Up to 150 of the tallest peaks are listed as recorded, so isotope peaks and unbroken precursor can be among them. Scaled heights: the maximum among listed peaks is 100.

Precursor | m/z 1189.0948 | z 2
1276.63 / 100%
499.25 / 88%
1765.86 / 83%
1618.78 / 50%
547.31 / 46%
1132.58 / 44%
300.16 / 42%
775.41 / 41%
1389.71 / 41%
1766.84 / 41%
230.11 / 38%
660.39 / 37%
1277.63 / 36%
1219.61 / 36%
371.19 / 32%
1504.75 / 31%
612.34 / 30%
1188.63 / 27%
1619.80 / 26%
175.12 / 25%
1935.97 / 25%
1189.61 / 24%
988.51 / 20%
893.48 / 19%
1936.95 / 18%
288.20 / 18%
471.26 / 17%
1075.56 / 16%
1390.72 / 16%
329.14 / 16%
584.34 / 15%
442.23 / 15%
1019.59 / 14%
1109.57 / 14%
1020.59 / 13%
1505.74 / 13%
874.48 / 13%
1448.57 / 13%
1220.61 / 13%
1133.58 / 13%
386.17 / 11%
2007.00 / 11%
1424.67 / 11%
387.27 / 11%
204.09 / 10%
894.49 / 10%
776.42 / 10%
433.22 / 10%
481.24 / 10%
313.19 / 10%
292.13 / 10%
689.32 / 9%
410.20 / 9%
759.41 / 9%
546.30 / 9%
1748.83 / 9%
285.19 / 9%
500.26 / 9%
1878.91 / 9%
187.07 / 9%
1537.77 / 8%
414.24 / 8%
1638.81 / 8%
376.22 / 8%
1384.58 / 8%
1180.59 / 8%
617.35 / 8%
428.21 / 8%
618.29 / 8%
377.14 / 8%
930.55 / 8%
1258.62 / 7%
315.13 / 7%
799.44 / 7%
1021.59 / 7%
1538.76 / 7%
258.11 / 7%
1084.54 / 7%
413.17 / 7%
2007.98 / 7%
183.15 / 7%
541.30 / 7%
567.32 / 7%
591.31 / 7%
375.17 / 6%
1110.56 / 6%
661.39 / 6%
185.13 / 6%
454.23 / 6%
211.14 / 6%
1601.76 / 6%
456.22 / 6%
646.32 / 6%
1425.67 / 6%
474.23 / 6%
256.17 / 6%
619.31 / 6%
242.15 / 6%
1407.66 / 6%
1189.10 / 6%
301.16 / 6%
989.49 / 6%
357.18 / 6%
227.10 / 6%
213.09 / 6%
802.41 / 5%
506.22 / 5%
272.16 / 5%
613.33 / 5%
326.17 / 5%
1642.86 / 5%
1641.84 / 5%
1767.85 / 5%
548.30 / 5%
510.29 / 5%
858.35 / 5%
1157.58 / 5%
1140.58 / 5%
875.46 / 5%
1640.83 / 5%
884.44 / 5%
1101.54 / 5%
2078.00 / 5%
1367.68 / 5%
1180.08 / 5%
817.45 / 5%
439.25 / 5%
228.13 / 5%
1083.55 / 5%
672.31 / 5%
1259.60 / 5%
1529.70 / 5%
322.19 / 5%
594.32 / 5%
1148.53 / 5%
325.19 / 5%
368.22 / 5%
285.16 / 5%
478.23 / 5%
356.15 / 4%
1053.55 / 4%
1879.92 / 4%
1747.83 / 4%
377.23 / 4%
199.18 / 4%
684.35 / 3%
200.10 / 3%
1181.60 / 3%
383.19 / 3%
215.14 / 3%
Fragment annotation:
* 175.12 = y1 +R
* 288.20 = y2 +I
* 387.27 = y3 +V
* 547.31 = y4 +C[Carbamidomethyl]
* 660.39 = y5 +I
* 775.41 = y6 +D
* 874.48 = y7 +V
* 988.51 = y8 +N
* 1075.56 = y9 +S
* 1132.58 = y10 +G
* 1219.61 = y11 +S
* 1276.63 = y12 +G
* 1389.71 = y13 +L
* 1504.75 = y14 +D
* 1618.78 = y15 +N
* 1765.86 = y16 +F
* 1935.97 = y18 +GI
* 2007.00 = y19 +A
* 187.07 = b2 +DA
* 300.16 = b3 +I
* 371.19 = b4 +A
* 442.23 = b5 +A
* 499.25 = b6 +G
* 612.34 = b7 +I
* 759.41 = b8 +F
* 1101.54 = b11 +NDL
* 1258.62 = y12-18
* 1259.60 = y12-17
* 1601.76 = y15-17
* 1747.83 = y16-18
* 1748.83 = y16-17
* 481.24 = b6-18
* 594.32 = b7-18
* 1083.55 = b11-18
* 1084.54 = b11-17
* 1140.58 = b12-18
* 272.16 = a3
* 414.24 = a5
* 471.26 = a6
* 584.34 = a7
* 1180.08 = prec-18^2
* 1180.59 = prec-17^2
* 185.13 = AI internal
* 200.10 = AAG internal
* 242.15 = AGI internal
* 256.17 = AIA internal
* 313.19 = IAAG internal
* 329.14 = NVD internal
* 377.14 = FND internal
* 500.26 = b6 isotope
* 661.39 = y5 isotope
* 776.42 = y6 isotope
* 1133.58 = y10 isotope
* 1220.61 = y11 isotope
* 1277.63 = y12 isotope
* 1390.72 = y13 isotope
* 1505.74 = y14 isotope
* 1619.80 = y15 isotope
Best hit: DAIAAGIFNDLGSGSNVDIC[Carbamidomethyl]VIR
Estimated confidence: confident
Mods: carbamidomethylation on C20; Elemental formula: C101H165N29O35S; Calculated mass: 2376.1744 Da; Precursor mass error: +0.3 ppm; Intensity explained: 62%; Bonds covered: 21 of 22; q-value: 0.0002; Protein's organism: Psylliodes chrysocephalus; Measured neutral mass: 2376.175 Da; Order taken from the database: D1-A2

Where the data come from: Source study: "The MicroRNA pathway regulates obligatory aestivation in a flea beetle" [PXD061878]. The sample was prepared from Psylliodes chrysocephalus. Sample conditions: material: whole body, adult females (pool of 4). Digestion protease: trypsin. The peptide ions were fragmented by HCD; the mass spectrometer was Q Exactive.